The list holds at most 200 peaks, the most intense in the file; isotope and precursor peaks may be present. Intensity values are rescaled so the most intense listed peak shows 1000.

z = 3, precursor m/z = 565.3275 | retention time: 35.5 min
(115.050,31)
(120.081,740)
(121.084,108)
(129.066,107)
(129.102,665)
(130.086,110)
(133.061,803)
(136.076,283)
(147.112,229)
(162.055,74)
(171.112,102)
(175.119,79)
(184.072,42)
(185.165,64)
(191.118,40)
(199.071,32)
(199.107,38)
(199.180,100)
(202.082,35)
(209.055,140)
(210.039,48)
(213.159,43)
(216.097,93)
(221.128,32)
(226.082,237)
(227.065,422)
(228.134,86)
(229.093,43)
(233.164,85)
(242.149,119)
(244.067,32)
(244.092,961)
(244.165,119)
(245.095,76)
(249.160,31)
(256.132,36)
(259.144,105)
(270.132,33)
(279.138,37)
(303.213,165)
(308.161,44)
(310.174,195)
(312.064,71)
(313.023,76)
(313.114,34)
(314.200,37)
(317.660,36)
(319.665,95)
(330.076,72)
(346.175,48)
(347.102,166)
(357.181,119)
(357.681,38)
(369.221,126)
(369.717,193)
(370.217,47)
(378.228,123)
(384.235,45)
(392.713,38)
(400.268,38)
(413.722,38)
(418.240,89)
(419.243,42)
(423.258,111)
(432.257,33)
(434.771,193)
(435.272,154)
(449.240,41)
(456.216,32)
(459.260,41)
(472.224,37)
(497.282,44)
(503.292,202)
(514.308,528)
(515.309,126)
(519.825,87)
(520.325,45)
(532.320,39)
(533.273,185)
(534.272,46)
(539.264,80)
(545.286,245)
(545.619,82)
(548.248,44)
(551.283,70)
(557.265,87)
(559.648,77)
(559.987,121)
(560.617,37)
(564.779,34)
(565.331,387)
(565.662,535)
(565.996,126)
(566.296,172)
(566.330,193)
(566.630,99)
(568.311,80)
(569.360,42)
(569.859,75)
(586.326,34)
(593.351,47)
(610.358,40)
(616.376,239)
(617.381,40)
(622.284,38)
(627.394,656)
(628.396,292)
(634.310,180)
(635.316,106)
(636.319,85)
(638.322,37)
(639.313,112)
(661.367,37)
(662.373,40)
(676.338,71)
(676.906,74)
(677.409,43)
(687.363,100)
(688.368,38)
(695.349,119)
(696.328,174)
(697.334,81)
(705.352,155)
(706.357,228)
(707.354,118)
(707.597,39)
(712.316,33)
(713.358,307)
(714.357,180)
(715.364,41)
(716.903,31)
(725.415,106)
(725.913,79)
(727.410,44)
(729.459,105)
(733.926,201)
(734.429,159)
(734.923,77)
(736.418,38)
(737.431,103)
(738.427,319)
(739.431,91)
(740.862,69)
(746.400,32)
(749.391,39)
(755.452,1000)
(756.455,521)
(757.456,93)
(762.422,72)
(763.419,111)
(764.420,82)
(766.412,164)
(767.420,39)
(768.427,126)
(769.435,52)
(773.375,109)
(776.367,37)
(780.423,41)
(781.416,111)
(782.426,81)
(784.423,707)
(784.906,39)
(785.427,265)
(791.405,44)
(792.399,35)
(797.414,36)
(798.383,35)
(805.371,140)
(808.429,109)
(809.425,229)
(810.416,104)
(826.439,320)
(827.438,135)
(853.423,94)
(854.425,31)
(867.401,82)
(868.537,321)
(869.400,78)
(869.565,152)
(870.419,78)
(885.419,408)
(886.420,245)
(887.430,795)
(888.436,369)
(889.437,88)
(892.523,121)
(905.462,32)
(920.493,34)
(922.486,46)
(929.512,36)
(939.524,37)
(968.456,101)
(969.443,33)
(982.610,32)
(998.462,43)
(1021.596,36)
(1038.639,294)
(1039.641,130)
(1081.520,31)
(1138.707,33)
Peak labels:
y1-H2O 129.102
y1-NH3 130.086
y1 147.112
b2 228.134
y2 244.165
b5-H2O^2 270.132
b5^2 279.138
y5^2 314.200
b6-H2O^2 319.665
b7^2 357.181
b7^2+i 357.681
y6-NH3^2 369.717
y6-NH3^2+i 370.217
y6^2 378.228
internal LNR 384.235
y3 400.268
b8^2 413.722
y7^2 434.771
y7^2+i 435.272
b4 456.216
y4-NH3 497.282
y4 514.308
y4+i 515.309
y9^2 519.825
y9^2+i 520.325
y14^3 532.320
b5 557.265
precursor-NH3^3 559.648
precursor-NH3^3+i 559.987
precursor^3 565.331
precursor^3+i 565.662
precursor^3+2i 565.996
precursor^3+3i 566.330
y10^2 569.360
y5 627.394
y5+i 628.396
b6-H2O 638.322
b6-NH3 639.313
y12^2 676.906
y12^2+i 677.409
b7-H2O 695.349
b7-NH3 696.328
b7-NH3+i 697.334
b7 713.358
b7+i 714.357
b7+2i 715.364
b13-H2O^2 716.903
y13-NH3^2 725.415
y13-NH3^2+i 725.913
y13^2 733.926
y13^2+i 734.429
y6-NH3 738.427
y6-NH3+i 739.431
y6 755.452
y6+i 756.455
y6+2i 757.456
b8-H2O 808.429
b8 826.439
b8+i 827.438
y7 868.537
b9 939.524
y9 1038.639
y9+i 1039.641
Best match: (ac)-GKNNTVGLIQLNRPK [99%]
Modified residues: acetylation on the N-terminus
Theoretical neutral mass: 1692.9635 Da
Mass error: -1.7 ppm
Share of listed intensity explained: 41%
Protein: Enoyl-CoA hydratase, mitochondrial (ECHS1, P30084)
Species: Homo sapiens
Residues the ladder does not order: none

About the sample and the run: The sample analysed here came from Homo sapiens. The digest was prepared with trypsin. Fragmentation method: HCD.